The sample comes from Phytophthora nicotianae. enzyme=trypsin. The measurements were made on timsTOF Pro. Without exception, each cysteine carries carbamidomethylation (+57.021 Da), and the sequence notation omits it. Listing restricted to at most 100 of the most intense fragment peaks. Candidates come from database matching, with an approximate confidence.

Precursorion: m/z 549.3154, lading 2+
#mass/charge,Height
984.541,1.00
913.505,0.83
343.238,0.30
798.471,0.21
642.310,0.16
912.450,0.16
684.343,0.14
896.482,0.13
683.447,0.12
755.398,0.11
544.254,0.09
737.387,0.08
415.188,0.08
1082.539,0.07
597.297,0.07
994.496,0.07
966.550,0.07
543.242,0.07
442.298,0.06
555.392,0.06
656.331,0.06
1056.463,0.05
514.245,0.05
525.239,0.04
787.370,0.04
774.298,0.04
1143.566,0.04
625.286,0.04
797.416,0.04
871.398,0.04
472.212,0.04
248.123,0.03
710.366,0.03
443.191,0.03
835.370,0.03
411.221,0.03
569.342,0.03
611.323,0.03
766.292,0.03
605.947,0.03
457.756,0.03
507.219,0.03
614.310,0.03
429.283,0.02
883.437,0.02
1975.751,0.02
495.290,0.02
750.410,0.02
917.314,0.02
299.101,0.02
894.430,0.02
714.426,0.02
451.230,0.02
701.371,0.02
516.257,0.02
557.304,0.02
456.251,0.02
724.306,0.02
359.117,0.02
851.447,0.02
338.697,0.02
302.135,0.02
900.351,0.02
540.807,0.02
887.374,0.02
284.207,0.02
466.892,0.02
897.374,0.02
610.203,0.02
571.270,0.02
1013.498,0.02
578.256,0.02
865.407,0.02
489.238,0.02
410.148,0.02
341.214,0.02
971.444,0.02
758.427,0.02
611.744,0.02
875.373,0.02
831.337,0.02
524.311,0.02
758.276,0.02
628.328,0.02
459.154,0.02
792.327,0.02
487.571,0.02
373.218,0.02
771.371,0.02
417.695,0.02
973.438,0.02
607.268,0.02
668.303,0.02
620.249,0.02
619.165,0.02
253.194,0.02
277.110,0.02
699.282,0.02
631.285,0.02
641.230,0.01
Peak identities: 343.24 = y3 +PVK, 442.30 = y4 +V, 555.39 = y5 +L, 683.45 = y6 +Q, 798.47 = y7 +D, 913.51 = y8 +D, 984.54 = y9 +A, 415.19 = b4, 543.24 = b5 +Q, 656.33 = b6 +L, 755.40 = b7 +V, 896.48 = y8-NH3, 966.55 = y9-H2O, 525.24 = b5-H2O, 737.39 = b7-H2O, 540.81 = p-NH3^2+, 456.25 = int. DQLV
Best candidate: IADDQLVPVK (very high, 99%)
PTMs: none; Elemental formula: C49H84N12O16; Calculated mass: 1096.6128 Da; Mass error: +3.1 ppm; Bonds covered: 7 of 9; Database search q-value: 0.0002